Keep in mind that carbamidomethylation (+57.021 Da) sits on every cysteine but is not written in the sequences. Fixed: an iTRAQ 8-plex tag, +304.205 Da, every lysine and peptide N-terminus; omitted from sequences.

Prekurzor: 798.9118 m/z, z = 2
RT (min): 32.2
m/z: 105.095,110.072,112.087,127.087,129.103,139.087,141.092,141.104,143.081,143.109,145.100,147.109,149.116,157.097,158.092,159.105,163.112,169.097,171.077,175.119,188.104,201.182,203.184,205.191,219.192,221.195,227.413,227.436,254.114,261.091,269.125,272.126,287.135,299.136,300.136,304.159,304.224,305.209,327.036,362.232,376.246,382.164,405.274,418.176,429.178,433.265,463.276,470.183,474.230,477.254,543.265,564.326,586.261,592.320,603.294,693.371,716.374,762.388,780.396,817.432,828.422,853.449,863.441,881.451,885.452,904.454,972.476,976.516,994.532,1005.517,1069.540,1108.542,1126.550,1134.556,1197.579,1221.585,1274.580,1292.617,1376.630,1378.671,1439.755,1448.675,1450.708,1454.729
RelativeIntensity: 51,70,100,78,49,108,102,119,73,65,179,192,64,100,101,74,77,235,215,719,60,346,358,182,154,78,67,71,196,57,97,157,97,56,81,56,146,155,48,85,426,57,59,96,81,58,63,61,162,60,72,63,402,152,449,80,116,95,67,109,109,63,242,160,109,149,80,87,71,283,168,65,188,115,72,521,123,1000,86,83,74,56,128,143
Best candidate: ASETSTIPAMER
Estimated confidence: high, 99%
Other contenders: -
Chemical formula: C59[13C]7H113N18[15N]O24S; Monoisotopic mass: 1595.8132 Da; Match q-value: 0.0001; Stretches of unproven order: P8-M10
What each peak is: {"y1": 175.12, "y2": 304.16, "y5": 603.29, "y6": 716.37, "y7": 817.43, "y8": 904.45, "y9": 1005.52, "y10": 1134.56, "y11": 1221.59, "b1": 376.25, "b2": 463.28, "b3": 592.32, "b4": 693.37, "b5": 780.40, "b6": 881.45, "b7": 994.53, "y1-NH3": 158.09, "y2-NH3": 287.14, "y3-NH3": 418.18, "y5-NH3": 586.26, "b5-H2O": 762.39, "b6-H2O": 863.44, "b7-H2O": 976.52, "a3": 564.33, "internal-PAM": 300.14, "internal-PAME": 429.18, "immonium R-NH3": 112.09}

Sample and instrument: Sample source (organism): Capra hircus. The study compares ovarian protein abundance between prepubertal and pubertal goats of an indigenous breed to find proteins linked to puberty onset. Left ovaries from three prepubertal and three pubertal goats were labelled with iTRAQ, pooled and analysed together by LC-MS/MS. Conditions of this sample: strain: Anhui white goat; material: ovary; itraq mix: prepubertal and pubertal ovaries. The enzyme used for digestion was trypsin. Instrument for these spectra: Q Exactive HF.